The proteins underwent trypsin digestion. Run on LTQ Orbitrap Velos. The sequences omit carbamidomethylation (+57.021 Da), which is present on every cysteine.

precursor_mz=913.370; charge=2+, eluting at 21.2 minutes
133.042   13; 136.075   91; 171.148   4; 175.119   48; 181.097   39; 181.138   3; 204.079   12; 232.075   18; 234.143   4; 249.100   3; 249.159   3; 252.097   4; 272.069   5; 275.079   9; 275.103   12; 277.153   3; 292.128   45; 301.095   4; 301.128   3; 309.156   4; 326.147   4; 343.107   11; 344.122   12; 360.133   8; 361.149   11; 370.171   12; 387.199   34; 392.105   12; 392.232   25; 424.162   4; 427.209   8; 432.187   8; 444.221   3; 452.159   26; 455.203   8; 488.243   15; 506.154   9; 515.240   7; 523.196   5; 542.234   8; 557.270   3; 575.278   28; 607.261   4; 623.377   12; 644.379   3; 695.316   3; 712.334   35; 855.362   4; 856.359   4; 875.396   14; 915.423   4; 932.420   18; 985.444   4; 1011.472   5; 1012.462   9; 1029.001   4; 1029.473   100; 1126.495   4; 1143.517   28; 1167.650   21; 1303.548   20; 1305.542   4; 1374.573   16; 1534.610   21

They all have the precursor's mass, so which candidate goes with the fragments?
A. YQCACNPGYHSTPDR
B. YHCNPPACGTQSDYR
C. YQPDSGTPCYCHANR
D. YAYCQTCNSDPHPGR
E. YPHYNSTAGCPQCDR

Option A, YQCACNPGYHSTPDR.

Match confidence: almost certain, 99%
Peaks accounted for:
133.04 → Imm-C(cam)
136.08 → Imm-Y
175.12 → y(1)
204.08 → CA-CO internal
232.08 → CA internal
275.08 → CN internal
275.10 → b(2)-NH3
292.13 → b(2)
301.13 → YH internal
326.15 → HST internal
360.13 → QCA internal
370.17 → y(3)-NH3
387.20 → y(3)
392.11 → CAC internal
424.16 → a(3)
432.19 → NPGY internal
452.16 → b(3)
455.20 → PGYH internal
488.24 → y(4)
515.24 → y(9)²⁺
523.20 → b(4)
542.23 → PGYHS internal
557.27 → y(5)-H2O
575.28 → y(5)
695.32 → y(6)-NH3
712.33 → y(6)
875.40 → y(7)
932.42 → y(8)
1011.47 → y(9)-H2O
1029.47 → y(9)
1126.50 → y(10)-NH3
1143.52 → y(10)
1303.55 → y(11)
1374.57 → y(12)
1534.61 → y(13)